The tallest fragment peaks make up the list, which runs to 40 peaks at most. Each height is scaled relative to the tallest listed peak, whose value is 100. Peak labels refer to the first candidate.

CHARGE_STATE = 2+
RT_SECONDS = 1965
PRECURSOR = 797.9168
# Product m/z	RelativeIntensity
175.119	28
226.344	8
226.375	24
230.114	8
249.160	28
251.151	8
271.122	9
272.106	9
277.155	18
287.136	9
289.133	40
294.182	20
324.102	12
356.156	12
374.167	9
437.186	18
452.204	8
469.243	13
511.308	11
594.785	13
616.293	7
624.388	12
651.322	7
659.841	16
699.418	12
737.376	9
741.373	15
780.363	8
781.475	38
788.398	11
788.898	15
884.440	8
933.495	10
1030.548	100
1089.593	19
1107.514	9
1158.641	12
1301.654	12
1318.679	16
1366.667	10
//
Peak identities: 249.160 = a2, 277.155 = b2, 289.133 = internal C[+57.0215]K, 294.182 = y2, 324.102 = internal YC[+57.0215], 437.186 = b3, 594.785 = b9^2+, 651.322 = b10^2+, 659.841 = y10^2+, 737.376 = internal PHFNQL, 741.373 = y11^2+, 933.495 = y7, 1030.548 = y8, 1158.641 = y9, 1301.654 = b10, 1318.679 = y10
Match: IYC[+57.0215]KPHFNQLFK
ID confidence: 99%
Chemical formula: C76H111N19O17S
Calculated monoisotopic mass: 1593.8126 Da
Bond coverage: 7 of 11
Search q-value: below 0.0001
Observed mass: 1593.819 Da
Order not fixed by the main ion series: H6-Q9, F11-K12

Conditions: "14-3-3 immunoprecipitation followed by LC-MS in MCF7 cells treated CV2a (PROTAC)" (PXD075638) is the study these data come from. This sample is of Homo sapiens origin. The sample: strain: MCF7; material: cells; extract: pan-14-3-3 immunoprecipitation. Proteins were proteolysed with trypsin. Setup: Orbitrap Exploris 480, HCD.